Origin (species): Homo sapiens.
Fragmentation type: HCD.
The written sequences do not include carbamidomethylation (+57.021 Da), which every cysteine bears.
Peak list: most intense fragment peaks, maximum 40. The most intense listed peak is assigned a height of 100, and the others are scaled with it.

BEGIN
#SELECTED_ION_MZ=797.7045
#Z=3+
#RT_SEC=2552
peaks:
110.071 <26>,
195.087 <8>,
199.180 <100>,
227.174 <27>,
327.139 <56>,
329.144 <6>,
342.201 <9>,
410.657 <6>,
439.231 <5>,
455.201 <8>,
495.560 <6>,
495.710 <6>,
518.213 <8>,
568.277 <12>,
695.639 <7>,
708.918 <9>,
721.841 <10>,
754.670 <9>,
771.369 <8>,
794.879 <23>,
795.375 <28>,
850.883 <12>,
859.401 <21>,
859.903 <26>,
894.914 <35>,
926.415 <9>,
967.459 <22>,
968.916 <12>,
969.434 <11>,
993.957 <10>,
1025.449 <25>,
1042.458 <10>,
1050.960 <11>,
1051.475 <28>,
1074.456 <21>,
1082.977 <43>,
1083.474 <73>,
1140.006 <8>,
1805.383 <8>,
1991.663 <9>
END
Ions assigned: y3 +HGN 327.139, y4 +Q 455.201, y5 +L 568.277, y13++ 794.879, y14++ +E 859.401, y15++ +A 894.914, y17++ +NM(ox) 1025.449, y18++ +D 1082.977, b2 +LL 227.174, b3 +D 342.201, y14-NH3++ 850.883, y18-NH3++ 1074.456, a2 199.180, int. HG 195.087, Imm-H 110.071, y13++ 13C 795.375, y14++ 13C 859.903, y18++ 13C 1083.474
Best hit: LLDNM(ox)AEFFRPTEQDLQHGN
Reliability: 0.90
Modified residues: oxidation on M5
Chemical formula: C103H155N29O35S
Calculated monoisotopic mass: 2390.0961 Da
Precursor mass error: -1.9 ppm
Explained intensity: 72%
Cleavages seen: 8 of 19
Source protein: Peroxisomal biogenesis factor 3 (PEX3, P56589)
Organism: Homo sapiens
Measured neutral mass: 2390.092 Da
Order not shown by the fragments: N4-M5, F8-D15, H18-N20